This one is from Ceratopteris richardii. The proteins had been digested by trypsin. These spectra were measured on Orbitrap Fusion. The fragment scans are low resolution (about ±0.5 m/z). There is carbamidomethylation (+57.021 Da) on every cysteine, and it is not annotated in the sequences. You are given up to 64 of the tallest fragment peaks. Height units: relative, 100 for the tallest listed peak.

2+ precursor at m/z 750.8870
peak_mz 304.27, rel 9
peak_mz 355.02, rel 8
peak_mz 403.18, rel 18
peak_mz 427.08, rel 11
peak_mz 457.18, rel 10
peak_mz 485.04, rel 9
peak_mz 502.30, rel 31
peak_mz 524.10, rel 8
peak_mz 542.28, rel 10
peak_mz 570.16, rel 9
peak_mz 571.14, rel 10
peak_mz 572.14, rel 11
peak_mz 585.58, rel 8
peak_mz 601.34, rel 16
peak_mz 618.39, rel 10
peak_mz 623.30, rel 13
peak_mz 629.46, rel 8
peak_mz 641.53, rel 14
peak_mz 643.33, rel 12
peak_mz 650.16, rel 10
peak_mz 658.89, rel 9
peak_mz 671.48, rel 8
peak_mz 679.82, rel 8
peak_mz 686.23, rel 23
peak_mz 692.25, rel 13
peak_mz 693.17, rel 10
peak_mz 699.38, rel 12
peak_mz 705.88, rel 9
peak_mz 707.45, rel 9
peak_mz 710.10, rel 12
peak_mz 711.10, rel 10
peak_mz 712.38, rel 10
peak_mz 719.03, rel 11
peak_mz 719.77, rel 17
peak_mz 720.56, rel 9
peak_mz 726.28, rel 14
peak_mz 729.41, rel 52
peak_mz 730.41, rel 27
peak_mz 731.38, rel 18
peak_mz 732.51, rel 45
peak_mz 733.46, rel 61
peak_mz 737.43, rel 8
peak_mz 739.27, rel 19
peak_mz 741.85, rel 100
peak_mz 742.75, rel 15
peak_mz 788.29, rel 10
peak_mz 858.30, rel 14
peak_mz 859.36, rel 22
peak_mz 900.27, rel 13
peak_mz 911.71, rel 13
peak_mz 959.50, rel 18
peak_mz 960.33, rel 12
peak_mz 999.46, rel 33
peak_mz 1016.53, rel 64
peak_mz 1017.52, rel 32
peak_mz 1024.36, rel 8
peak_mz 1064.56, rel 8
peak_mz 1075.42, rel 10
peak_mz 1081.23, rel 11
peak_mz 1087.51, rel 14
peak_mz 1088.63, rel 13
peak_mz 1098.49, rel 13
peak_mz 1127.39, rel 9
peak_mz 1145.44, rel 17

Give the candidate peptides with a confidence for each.
IADNAGTEGAVVVER (99%)

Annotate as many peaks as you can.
{"y2": 304.27, "y3": 403.18, "a5": 457.18, "y4": 502.30, "b6-H2O": 524.10, "b6": 542.28, "y5": 601.34, "b7": 643.33, "y13 2+": 658.89, "y7-NH3": 712.38, "y7": 729.41, "y7 13C": 730.41, "precursor-H2O 2+": 741.85, "y8": 858.30, "y9": 959.50, "y9 13C": 960.33, "b11": 999.46, "y10": 1016.53, "y10 13C": 1017.52, "y11": 1087.51, "b12": 1098.49}

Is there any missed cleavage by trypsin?
Zero missed sites.

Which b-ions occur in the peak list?
b6, b7, b11 and b12.

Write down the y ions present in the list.
y2, y3, y4, y5, y7, y8, y9, y10, y11 and y13.